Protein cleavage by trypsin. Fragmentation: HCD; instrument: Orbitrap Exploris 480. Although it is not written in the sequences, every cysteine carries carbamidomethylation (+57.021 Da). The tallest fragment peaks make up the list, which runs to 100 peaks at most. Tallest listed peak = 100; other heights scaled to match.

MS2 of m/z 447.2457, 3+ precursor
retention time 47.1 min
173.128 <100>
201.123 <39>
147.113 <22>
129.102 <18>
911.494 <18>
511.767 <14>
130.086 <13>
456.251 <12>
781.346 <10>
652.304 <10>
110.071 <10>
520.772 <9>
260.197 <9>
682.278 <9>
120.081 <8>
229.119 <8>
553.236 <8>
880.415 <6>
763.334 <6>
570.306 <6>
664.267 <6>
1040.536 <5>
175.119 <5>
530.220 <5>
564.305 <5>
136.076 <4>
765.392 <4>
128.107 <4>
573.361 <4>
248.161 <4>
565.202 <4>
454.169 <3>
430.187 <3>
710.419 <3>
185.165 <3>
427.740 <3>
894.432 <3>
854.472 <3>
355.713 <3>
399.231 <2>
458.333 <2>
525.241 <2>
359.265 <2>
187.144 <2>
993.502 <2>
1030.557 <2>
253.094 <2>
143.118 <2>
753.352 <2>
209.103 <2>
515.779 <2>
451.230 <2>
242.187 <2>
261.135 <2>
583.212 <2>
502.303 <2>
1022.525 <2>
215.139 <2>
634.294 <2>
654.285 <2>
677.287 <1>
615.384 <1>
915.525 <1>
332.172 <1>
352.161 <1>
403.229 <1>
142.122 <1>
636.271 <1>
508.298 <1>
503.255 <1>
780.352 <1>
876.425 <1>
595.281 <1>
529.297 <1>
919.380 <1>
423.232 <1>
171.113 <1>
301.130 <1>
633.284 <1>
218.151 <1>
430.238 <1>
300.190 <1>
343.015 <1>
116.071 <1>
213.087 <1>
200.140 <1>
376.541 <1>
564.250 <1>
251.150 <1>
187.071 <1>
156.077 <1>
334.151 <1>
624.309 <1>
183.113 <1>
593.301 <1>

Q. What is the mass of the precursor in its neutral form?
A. Subtract 1.00728 from the m/z and multiply the result by 3: 1338.715 Da.

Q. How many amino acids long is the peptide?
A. It contains 13 residues.

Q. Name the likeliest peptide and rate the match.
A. SIVEGGSHDVVLK, probability 99%

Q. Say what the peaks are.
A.
110.07	imm(H)
129.10	y1-H2O
130.09	y1-NH3
147.11	y1
173.13	a2
183.11	b2-H2O
187.07	EG internal
201.12	b2
229.12	VE internal
242.19	y2-H2O
253.09	HD internal
260.20	y2
300.19	b3
352.16	HDV internal
355.71	y6²⁺
359.27	y3
399.23	y7²⁺
427.74	y8²⁺
451.23	HDVV internal
456.25	y9²⁺
458.33	y4
511.77	y10-H2O²⁺
520.77	y10²⁺
570.31	y11²⁺
573.36	y5
710.42	y6
854.47	y8
911.49	y9
1022.53	y10-H2O
1040.54	y10